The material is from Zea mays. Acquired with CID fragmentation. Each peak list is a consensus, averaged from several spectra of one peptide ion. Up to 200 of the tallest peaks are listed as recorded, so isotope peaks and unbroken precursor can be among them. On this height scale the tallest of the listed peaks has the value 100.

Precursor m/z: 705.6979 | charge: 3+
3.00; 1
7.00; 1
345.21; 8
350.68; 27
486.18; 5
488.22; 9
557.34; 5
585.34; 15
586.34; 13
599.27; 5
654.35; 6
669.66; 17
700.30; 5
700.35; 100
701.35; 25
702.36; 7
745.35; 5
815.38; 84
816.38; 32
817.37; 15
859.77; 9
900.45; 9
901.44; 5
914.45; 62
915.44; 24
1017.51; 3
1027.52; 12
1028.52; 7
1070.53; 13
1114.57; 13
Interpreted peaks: 345.21 (y(3)) | 700.35 (y(6)) | 350.68 (y(6)^2+) | 815.38 (y(7)) | 914.45 (y(8)) | 1027.52 (y(9)) | 1114.57 (y(10)) | 585.34 (b(6)) | 900.45 (b(8)) | 1070.53 (b(10)-H2O) | 557.34 (a(6)) | 488.22 (internal-GMLW) | 701.35 (y(6) M+1) | 702.36 (y(6) M+2) | 816.38 (y(7) M+1) | 817.37 (y(7) M+2) | 901.44 (b(8) M+1) | 915.44 (y(8) M+1) | 1028.52 (y(9) M+1)
Interpretation: GIIGMLWETSLVDPEEGIR
Chance of being right: 90%
Alternatives: none found
Calculated mass: 2114.0718 Da
Order taken from the database: G1-L6, W7-E8, P14-E16, G17-R19